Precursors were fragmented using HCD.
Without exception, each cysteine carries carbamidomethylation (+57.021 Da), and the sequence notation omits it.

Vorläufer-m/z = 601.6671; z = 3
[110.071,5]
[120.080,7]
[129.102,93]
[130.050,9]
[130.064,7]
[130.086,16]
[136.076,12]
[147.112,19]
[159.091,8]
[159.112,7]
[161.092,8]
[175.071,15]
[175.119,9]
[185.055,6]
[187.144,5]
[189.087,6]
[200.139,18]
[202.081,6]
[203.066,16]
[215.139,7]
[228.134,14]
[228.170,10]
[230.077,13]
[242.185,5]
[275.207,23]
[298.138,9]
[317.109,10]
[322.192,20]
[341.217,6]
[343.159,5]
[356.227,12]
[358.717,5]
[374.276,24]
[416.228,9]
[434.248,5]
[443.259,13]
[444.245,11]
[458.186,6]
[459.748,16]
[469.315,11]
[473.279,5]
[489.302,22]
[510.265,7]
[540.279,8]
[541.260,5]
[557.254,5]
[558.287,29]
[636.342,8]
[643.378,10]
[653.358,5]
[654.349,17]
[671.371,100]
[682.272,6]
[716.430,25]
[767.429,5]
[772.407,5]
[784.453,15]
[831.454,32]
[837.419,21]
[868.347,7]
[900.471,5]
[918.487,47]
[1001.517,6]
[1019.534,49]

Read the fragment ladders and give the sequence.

A precursor at m/z 601.6671 with charge 3+ means a neutral mass of 1801.979 Da.

y ions read from the C-terminal end; the starting point is water plus a proton (19.018):
y1 147.112: +128.094 = K
y2 275.207: +128.095 = K
y3 374.276: +99.069 = V
y4 489.302: +115.026 = D
y6 716.430: +227.128 = a gap that could be A + R, or L/I + N, or Q + V
y7 831.454: +115.024 = possibly D
y8 918.487: +87.033 = S
y9 1019.534: +101.047 = T
Final y -> MH+: 783.45 = residues not identified by this step

b series (read from the N-terminus; start 1.007, a proton):
b2 203.066: +202.059 = a gap that could be A + M, or D + S
b4 444.245: +241.179 = a gap that could be K + L/I
b5 558.287: +114.042 = N
b6 671.371: +113.084 = L/I
b7 784.453: +113.082 = L/I

Putting the steps together: <gap 202.059><gap 241.179>NLLTS<gap 115.024><gap 227.128>DVKK. This is not a full sequence. Any L could be I.

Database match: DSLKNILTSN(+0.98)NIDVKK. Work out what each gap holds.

DS accounts for the 202.059 gap (calc. 202.059).
LK accounts for the 241.179 gap (calc. 241.179).
N(+0.98) accounts for the 115.024 gap (calc. 115.027).
NI accounts for the 227.128 gap (calc. 227.127).
Total: 1801.979 Da calculated, 1801.979 Da from the precursor.

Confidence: 0.99
Identified fragments: 129.102 is y1-H2O+, 130.086 is y1-NH3+, 147.112 is y1+, 161.092 is TS-CO internal, 175.071 is a2+, 185.055 is b2-H2O+, 187.144 is LT-CO internal, 189.087 is TS internal, 200.139 is NI-CO internal, 202.081 is N(+0.98)N-CO internal, 203.066 is b2+, 215.139 is LT internal, 228.134 is NI internal, 228.170 is VK internal, 230.077 is N(+0.98)N internal, 242.185 is LK internal, 275.207 is y2+, 298.138 is b3-H2O+, 317.109 is SN(+0.98)N internal, 341.217 is NIL internal, 343.159 is N(+0.98)NI internal, 356.227 is LKN internal, 358.717 is y6++, 374.276 is y3+, 416.228 is y7++, 434.248 is b8-H2O++, 443.259 is b8++, 444.245 is b4+, 458.186 is N(+0.98)NID internal, 459.748 is y8++, 469.315 is LKNI internal, 489.302 is y4+, 540.279 is b5-H2O+, 541.260 is b5-NH3+, 558.287 is b5+, 643.378 is a6+, 653.358 is b6-H2O+, 654.349 is b6-NH3+, 671.371 is b6+, 716.430 is y6+, 767.429 is b7-NH3+, 784.453 is b7+, 831.454 is y7+, 900.471 is y8-H2O+, 918.487 is y8+, 1001.517 is y9-H2O+, 1019.534 is y9+